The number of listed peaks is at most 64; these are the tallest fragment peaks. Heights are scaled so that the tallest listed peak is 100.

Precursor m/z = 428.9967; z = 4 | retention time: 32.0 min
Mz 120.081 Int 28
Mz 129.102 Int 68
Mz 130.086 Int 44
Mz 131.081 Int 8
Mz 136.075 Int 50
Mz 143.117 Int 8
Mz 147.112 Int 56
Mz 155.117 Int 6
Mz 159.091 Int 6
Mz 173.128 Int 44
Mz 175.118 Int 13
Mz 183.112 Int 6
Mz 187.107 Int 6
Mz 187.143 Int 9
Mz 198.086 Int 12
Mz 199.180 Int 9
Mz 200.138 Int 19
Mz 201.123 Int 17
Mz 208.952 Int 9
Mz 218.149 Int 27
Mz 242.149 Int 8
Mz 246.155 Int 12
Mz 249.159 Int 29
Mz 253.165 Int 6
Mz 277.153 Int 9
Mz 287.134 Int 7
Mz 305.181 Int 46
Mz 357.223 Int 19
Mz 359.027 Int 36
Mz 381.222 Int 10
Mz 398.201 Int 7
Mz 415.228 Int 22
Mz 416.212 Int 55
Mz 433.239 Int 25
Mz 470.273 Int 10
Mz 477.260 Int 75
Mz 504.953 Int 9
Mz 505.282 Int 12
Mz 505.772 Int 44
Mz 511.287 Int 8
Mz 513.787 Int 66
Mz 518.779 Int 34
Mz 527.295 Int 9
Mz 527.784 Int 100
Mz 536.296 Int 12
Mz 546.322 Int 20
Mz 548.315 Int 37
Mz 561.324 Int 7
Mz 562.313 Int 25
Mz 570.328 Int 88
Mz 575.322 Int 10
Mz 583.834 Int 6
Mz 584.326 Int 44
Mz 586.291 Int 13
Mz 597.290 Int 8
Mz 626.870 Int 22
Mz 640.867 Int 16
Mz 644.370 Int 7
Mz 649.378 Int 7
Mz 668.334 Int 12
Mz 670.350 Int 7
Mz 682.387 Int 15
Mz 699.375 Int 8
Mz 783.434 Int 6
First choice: SLRPLDRDTILQSAK - 99%
Modified residues: none; Chemical formula: C73H129N23O24; Precursor mass error: -0.2 ppm; Explained intensity: 53%; From protein: Pyruvate dehydrogenase E1 component subunit beta (PTTT1_LOCUS12162, A0A8J9T1Q3); Position in protein: 246-260; Protein's organism: Phaeodactylum tricornutum; Stretches of unproven order: S1-L2, P4-D6, R7-D8
Fragment matches:
- 129.102: y1-H2O
- 130.086: y1-NH3
- 147.112: y1
- 173.128: a2
- 183.112: b2-H2O
- 200.138: y2-H2O
- 201.123: b2
- 218.149: y2
- 242.149: int LQ
- 287.134: int QSA
- 305.181: y3
- 357.223: b3
- 415.228: y4-H2O
- 416.212: y4-NH3
- 433.239: y4
- 477.260: b8++
- 504.953: y13+++
- 518.779: b9-H2O++
- 527.784: b9++
- 546.322: y5
- 575.322: b10-H2O++
- 584.326: b10++
- 640.867: b11++
- 682.387: b6

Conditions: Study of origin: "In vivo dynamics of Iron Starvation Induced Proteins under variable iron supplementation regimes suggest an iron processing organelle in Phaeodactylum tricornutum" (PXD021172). The origin of the sample is Phaeodactylum tricornutum. Cells grown in Mf medium, then 3 days iron-deficient ± 1 µM Ga(III)-DFCH; sonication with digitonin, acetone precipitation, trypsin digestion, ZipTip desalting; nanoLC C18 50 cm, 2 h gradient, Q Exactive Plus, HCD Top20 DDA. Sample conditions: material: cells. The digestion used trypsin. Instrument of acquisition: Q Exactive Plus.